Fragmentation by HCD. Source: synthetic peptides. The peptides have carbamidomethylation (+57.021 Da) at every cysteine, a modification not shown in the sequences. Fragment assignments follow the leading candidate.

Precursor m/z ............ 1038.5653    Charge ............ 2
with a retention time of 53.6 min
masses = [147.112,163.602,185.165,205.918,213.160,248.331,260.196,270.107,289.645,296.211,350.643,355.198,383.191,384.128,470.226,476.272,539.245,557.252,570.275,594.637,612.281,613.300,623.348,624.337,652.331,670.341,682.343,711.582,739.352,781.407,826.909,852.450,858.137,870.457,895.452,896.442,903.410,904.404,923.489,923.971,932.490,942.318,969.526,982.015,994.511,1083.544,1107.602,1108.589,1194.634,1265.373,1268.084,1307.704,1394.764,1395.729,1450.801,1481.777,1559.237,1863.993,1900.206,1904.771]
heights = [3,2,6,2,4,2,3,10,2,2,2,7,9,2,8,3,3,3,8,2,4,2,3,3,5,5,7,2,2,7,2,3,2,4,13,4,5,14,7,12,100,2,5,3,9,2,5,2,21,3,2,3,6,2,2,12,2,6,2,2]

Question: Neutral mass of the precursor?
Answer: (m/z − 1.00728) × 2 = 2075.116 Da.

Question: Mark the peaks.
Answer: 147.112 y1, 185.165 a2, 213.160 b2, 260.196 y2, 270.107 int(PGD), 383.191 int(PGDI), 470.226 int(PGDIS), 476.272 y4, 557.252 int(PGDISS), 623.348 y5, 781.407 y7, 895.452 y8, 923.489 y18-H2O 2+, 923.971 y18-NH3 2+, 932.490 y18 2+, 969.526 b10, 982.015 y19 2+, 994.511 y9, 1107.602 y10, 1194.634 y11, 1307.704 y12, 1394.764 y13, 1481.777 y14, 1863.993 y18

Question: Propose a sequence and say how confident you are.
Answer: IVPGDISSLSLVNGTFSEIK, almost certain, 99%

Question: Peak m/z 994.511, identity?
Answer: Assignment for m/z 994.511: y9, i.e. the last 9 residues (VNGTFSEIK), charge 1+.

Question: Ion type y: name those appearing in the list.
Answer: y1, y2, y4, y5, y7, y8, y9, y10, y11, y12, y13, y14, y18 and y19.

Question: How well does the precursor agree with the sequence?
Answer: Since the calculated m/z is 1038.5648, the error works out to +0.5 ppm.